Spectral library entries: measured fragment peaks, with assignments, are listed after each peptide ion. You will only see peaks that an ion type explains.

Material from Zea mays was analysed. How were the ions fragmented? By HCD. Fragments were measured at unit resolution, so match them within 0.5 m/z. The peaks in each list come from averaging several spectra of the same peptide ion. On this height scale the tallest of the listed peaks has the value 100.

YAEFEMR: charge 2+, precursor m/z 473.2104
BEGIN PEAKS
158.1:12 = y1-NH3
175.1:28 = y1
207.2:96 = a2
235.2:34 = b2
289.2:13 = y2-NH3
306.2:50 = y2
364.3:5 = b3
417.3:8 = y3-H2O
435.3:15 = y3
582.4:54 = y4
583.3:10 = y4 iso1
693.4:22 = y5-H2O
711.4:100 = y5
712.4:22 = y5 iso1
782.5:76 = y6
783.5:18 = y6 iso1
END PEAKS
Reliability: near certain

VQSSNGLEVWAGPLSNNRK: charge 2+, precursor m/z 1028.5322
BEGIN PEAKS
129.1:23 = y1-H2O
130.1:26 = y1-NH3
159.2:23 = imm(W)
399.3:19 = y3-H2O
531.4:18 = y4
618.5:19 = y5
731.4:19 = y6
828.5:48 = y7
885.5:100 = y8
886.5:19 = y8 iso1
939.6:31 = y9-NH3
956.6:56 = y9
1019.7:29 = precursor-H2O²⁺
1125.6:21 = y10-NH3
1142.7:95 = y10
1143.6:40 = y10 iso1
1241.8:48 = y11
1370.8:29 = y12
END PEAKS
Reliability: near certain